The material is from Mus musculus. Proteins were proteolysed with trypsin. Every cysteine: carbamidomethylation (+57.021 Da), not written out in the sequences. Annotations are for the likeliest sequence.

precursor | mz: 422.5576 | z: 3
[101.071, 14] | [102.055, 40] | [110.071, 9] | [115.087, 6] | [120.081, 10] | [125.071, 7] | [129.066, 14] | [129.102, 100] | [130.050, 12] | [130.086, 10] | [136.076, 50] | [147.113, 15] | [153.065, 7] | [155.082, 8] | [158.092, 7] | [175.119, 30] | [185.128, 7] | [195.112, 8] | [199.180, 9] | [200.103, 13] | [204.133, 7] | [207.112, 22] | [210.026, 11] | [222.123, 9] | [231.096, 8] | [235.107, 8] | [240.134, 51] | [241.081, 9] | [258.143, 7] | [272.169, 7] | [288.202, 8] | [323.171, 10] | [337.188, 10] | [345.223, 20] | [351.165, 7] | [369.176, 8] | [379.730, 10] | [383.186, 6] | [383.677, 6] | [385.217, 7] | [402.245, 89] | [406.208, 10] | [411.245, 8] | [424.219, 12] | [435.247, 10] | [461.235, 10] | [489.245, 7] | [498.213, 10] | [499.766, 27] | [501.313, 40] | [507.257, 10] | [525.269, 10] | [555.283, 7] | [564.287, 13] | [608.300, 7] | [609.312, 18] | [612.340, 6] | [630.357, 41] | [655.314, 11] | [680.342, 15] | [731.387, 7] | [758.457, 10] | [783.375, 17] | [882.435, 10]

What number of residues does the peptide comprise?
Number of residues: 12.

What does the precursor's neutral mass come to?
1264.651 Da. Working: subtract the proton mass 1.00728 from the m/z, then multiply by 3.

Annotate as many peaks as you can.
* 175.12 = y1 +R
* 411.25 = y3 +HV
* 655.31 = y5 +ED
* 783.38 = y6 +Q
* 882.44 = y7 +V
* 129.07 = b2 +AG
* 200.10 = b3 +A
* 158.09 = y1-NH3
* 383.19 = y6-H2O²⁺
* 383.68 = y6-NH3²⁺
* 525.27 = y9-NH3²⁺
* 101.07 = a2
* 102.06 = imm(E)
* 110.07 = imm(H)

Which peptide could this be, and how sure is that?
AGAALVQEDHVR
Conf.: 99%

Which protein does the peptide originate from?
Macrophage-expressed gene 1 protein (Mpeg1, A1L314), residues 211 to 222.